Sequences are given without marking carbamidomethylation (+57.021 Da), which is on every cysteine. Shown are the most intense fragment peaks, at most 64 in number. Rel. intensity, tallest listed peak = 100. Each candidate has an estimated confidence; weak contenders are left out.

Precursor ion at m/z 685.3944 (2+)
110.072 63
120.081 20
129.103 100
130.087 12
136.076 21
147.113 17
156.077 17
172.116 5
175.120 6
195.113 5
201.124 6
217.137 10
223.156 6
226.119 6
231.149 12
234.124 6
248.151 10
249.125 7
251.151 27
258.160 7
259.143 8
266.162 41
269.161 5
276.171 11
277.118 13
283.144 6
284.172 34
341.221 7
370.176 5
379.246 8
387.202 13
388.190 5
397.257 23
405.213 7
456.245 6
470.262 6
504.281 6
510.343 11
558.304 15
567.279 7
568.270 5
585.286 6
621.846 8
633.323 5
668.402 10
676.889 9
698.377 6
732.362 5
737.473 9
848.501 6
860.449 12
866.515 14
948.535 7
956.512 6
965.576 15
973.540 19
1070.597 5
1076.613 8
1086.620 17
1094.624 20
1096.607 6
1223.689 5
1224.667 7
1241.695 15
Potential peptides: {"KFEVENLILHK": 0.99}
Formula: C64H104N16O17
Measured neutral mass: 1368.774 Da
Labelled peaks: 110.07 (imm. H), 120.08 (imm. F), 129.10 (y1-H2O), 130.09 (y1-NH3), 147.11 (y1), 223.16 (int(LH-CO)), 249.13 (int(FE-CO)), 251.15 (int(LH)), 258.16 (b2-H2O), 259.14 (b2-NH3), 266.16 (y2-H2O), 276.17 (b2), 277.12 (int(FE)), 284.17 (y2), 341.22 (int(NLI)), 379.25 (y3-H2O), 387.20 (b3-H2O), 388.19 (b3-NH3), 397.26 (y3), 405.21 (b3), 456.25 (int(VENL)), 470.26 (int(ENLI)), 504.28 (b4), 510.34 (y4), 633.32 (b5), 676.89 (precursor-NH3^2), 737.47 (y6), 848.50 (y7-H2O), 860.45 (b7), 866.52 (y7), 956.51 (b8-NH3), 965.58 (y8), 973.54 (b8), 1076.61 (y9-H2O), 1086.62 (b9), 1094.62 (y9), 1223.69 (b10), 1224.67 (y10-NH3), 1241.70 (y10)

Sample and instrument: Sample organism: Homo sapiens. The technique used to fragment the peptides was HCD.